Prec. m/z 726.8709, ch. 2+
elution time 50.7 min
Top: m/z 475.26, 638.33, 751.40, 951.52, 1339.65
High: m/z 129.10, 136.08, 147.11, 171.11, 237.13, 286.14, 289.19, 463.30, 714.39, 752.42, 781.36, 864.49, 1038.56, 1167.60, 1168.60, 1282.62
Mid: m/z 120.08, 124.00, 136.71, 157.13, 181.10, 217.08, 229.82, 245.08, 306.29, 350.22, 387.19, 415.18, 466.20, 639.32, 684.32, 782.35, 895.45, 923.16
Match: IGDESSILYWAAK
Estimated confidence: 99%
Alternatives: none in contention
Modified residues: none
Chemical formula: C67H101N15O21
Share of listed intensity explained: 65%
Bond coverage: 11 of 12
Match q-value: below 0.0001
Measured neutral mass: 1451.727 Da
Order not shown by the fragments: none
Peak annotations: y1-18 at 129.10 | immonium Y at 136.08 | y1 at 147.11 | b2 at 171.11 | int(ES) at 217.08 | int(DE) at 245.08 | b3 at 286.14 | y3 at 289.19 | a4 at 387.19 | b4 at 415.18 | y4 at 475.26 | y5 at 638.33 | b7-18 at 684.32 | y6 at 751.40 | y7 at 864.49 | y8 at 951.52 | y9 at 1038.56 | y10 at 1167.60 | y11 at 1282.62 | y12 at 1339.65

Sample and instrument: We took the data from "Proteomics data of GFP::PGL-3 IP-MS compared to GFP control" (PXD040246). The specimen is from Caenorhabditis elegans. Sample conditions: material: embryos; treatment: heat stress (26 °C); extract: GFP-Trap immunoprecipitation. The digest was prepared with trypsin. Fragmentation: HCD; instrument: Orbitrap Exploris 480.